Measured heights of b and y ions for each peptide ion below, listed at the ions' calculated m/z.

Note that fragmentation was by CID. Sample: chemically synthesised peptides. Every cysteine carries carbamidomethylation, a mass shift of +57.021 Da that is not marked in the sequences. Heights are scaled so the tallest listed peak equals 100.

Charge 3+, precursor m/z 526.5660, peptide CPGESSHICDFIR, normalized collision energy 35
175.12 : 7% y1
218.14 : 1% y3 2+
258.09 : 4% b2
288.20 : 3% y2
315.11 : 4% b3
355.67 : 6% y5 2+
378.14 : 8% b7 2+
412.21 : 16% y6 2+
434.68 : 5% b8 2+
435.27 : 14% y3
444.15 : 3% b4
480.74 : 11% y7 2+
514.70 : 18% b9 2+
524.26 : 1% y8 2+
531.19 : 1% b5
550.30 : 10% y4
567.77 : 43% y9 2+
572.21 : 7% b10 2+
618.22 : 1% b6
632.29 : 14% y10 2+
645.75 : 2% b11 2+
660.80 : 100% y11 2+
702.29 : 2% b12 2+
709.33 : 35% y12 2+
710.33 : 39% y5
755.28 : 9% b7
823.41 : 15% y6
868.36 : 1% b8
960.47 : 1% y7
1028.39 : 1% b9
1047.50 : 1% y8
1134.54 : 1% y9
1143.42 : 1% b10
1263.58 : 1% y10
1290.49 : 1% b11

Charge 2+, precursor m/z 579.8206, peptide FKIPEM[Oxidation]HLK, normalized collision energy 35
260.20 : 1% y2
276.17 : 32% b2
308.18 : 1% b5 2+
385.70 : 1% y6 2+
389.25 : 41% b3
397.26 : 1% y3
442.24 : 3% y7 2+
450.23 : 1% b7 2+
486.31 : 1% b4
506.29 : 6% y8 2+
506.77 : 6% b8 2+
544.29 : 4% y4
615.35 : 2% b5
673.33 : 1% y5
762.39 : 1% b6
770.39 : 100% y6
883.47 : 40% y7
899.44 : 2% b7
1011.57 : 1% y8
1012.53 : 4% b8

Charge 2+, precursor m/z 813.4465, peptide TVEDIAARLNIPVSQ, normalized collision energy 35
234.11 : 2% y2
330.17 : 1% b3
333.18 : 1% y3
428.73 : 1% b8 2+
430.23 : 60% y4
445.19 : 1% b4
542.29 : 1% b10 2+
543.31 : 5% y5
558.28 : 1% b5
591.35 : 1% y11 2+
598.84 : 1% b11 2+
629.31 : 1% b6
647.36 : 1% b12 2+
657.36 : 2% y6
696.90 : 1% b13 2+
700.35 : 1% b7
713.39 : 1% y13 2+
740.41 : 3% b14 2+
762.92 : 1% y14 2+
770.44 : 3% y7
856.45 : 4% b8
926.54 : 2% y8
969.54 : 5% b9
997.58 : 2% y9
1068.62 : 2% y10
1083.58 : 6% b10
1181.70 : 1% y11
1196.66 : 100% b11
1293.72 : 1% b12
1296.73 : 1% y12
1392.78 : 4% b13
1425.77 : 1% y13
1479.82 : 1% b14

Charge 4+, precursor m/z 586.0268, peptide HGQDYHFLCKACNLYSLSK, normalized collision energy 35
195.09 : 1% b2
234.14 : 1% y2
299.17 : 1% y5 2+
301.12 : 8% b5 2+
323.15 : 1% b3
333.49 : 1% b8 3+
347.23 : 1% y3
355.71 : 4% y6 2+
369.65 : 9% b6 2+
395.21 : 1% y10 3+
429.53 : 1% b10 3+
434.26 : 2% y4
438.17 : 38% b4
443.19 : 6% b7 2+
448.55 : 2% y11 3+
453.21 : 1% b11 3+
486.25 : 1% y12 3+
492.74 : 1% y8 2+
499.73 : 2% b8 2+
506.55 : 2% b12 3+
528.26 : 1% y9 2+
535.27 : 1% y13 3+
544.57 : 1% b13 3+
579.74 : 1% b9 2+
580.96 : 1% y14 3+
592.31 : 1% y10 2+
597.32 : 5% y5
601.24 : 7% b5
635.31 : 100% y15 3+
643.79 : 1% b10 2+
665.63 : 1% b16 3+
672.33 : 7% y11 2+
673.65 : 2% y16 3+
679.31 : 1% b11 2+
703.32 : 1% b17 3+
710.41 : 4% y6
716.34 : 1% y17 3+
728.87 : 15% y12 2+
732.33 : 2% b18 3+
735.35 : 10% y18 3+
738.30 : 3% b6
759.32 : 1% b12 2+
802.40 : 37% y13 2+
816.35 : 1% b13 2+
824.45 : 2% y7
870.93 : 2% y14 2+
872.89 : 1% b14 2+
885.36 : 1% b7
952.46 : 1% y15 2+
954.42 : 1% b15 2+
984.48 : 2% y8
997.94 : 1% b16 2+
998.45 : 1% b8
1009.98 : 1% y16 2+
1054.48 : 1% b17 2+
1055.52 : 2% y9
1102.52 : 1% y18 2+
1158.48 : 1% b9
1183.61 : 1% y10
1343.64 : 1% y11
1357.61 : 1% b11
1456.73 : 1% y12

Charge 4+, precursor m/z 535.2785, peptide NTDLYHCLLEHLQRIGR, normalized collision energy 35
175.12 : 1% y1
216.10 : 20% b2
232.14 : 1% y2
251.17 : 1% y4 2+
293.85 : 4% y7 3+
315.20 : 3% y5 2+
331.12 : 5% b3
336.86 : 1% y8 3+
345.22 : 1% y3
371.74 : 7% y6 2+
374.56 : 4% y9 3+
412.25 : 1% y10 3+
440.27 : 38% y7 2+
444.21 : 13% b4
452.68 : 7% b7 2+
465.59 : 38% y11 3+
503.91 : 1% b12 3+
504.79 : 45% y8 2+
546.60 : 1% b13 3+
561.33 : 50% y9 2+
565.77 : 100% b9 2+
598.63 : 2% b14 3+
603.33 : 96% y14 3+
607.27 : 5% b5
617.87 : 36% y10 2+
629.38 : 1% y5
630.29 : 3% b10 2+
636.32 : 9% b15 3+
655.33 : 2% b16 3+
675.35 : 66% y16 3+
697.89 : 55% y11 2+
698.82 : 18% b11 2+
742.47 : 1% y6
744.33 : 1% b6
755.36 : 1% b12 2+
766.42 : 7% y12 2+
847.95 : 3% y13 2+
879.53 : 1% y7
897.44 : 1% b14 2+
904.36 : 1% b7
904.49 : 1% y14 2+
962.00 : 1% y15 2+
982.49 : 1% b16 2+
1012.53 : 1% y16 2+
1017.45 : 1% b8
1259.57 : 1% b10

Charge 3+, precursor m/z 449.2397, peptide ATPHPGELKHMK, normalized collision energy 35
147.11 : 1% y1
173.09 : 6% b2
204.11 : 1% b4 2+
208.11 : 1% y3 2+
270.14 : 1% b3
272.16 : 1% y4 2+
278.15 : 1% y2
281.14 : 1% b6 2+
328.70 : 8% y5 2+
345.66 : 1% b7 2+
402.21 : 1% b8 2+
407.20 : 1% b4
415.21 : 2% y3
421.73 : 1% y7 2+
466.25 : 1% b9 2+
470.26 : 5% y8 2+
504.26 : 1% b5
534.78 : 1% b10 2+
538.79 : 3% y9 2+
543.31 : 1% y4
561.28 : 1% b6
587.31 : 100% y10 2+
600.30 : 5% b11 2+
637.84 : 1% y11 2+
656.39 : 1% y5
690.32 : 1% b7
785.43 : 1% y6
803.40 : 1% b8
842.46 : 1% y7
931.50 : 1% b9
939.51 : 2% y8
1076.57 : 1% y9

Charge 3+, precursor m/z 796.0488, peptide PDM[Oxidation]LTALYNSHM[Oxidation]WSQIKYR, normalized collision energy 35
233.64 : 1% y3 2+
290.18 : 1% y4 2+
338.18 : 4% y2
354.21 : 1% y5 2+
360.12 : 18% b3
466.28 : 8% y3
473.21 : 11% b4
564.29 : 5% y8 2+
574.25 : 7% b5
579.36 : 9% y4
630.29 : 5% b11 2+
632.82 : 6% y9 2+
645.29 : 12% b6
676.33 : 12% y10 2+
703.81 : 17% b12 2+
707.42 : 7% y5
733.35 : 24% y11 2+
758.38 : 11% b7
814.89 : 32% y12 2+
840.36 : 6% b14 2+
871.43 : 49% y13 2+
904.39 : 7% b15 2+
906.95 : 61% y14 2+
921.44 : 4% b8
957.47 : 100% y15 2+
980.53 : 16% y7
1014.01 : 22% y16 2+
1024.98 : 5% b17 2+
1035.48 : 4% b9
1087.53 : 41% y17 2+
1106.51 : 5% b18 2+
1122.51 : 2% b10
1127.57 : 8% y8
1259.57 : 2% b11
1264.63 : 2% y9
1351.66 : 1% y10
1465.70 : 1% y11
1628.76 : 1% y12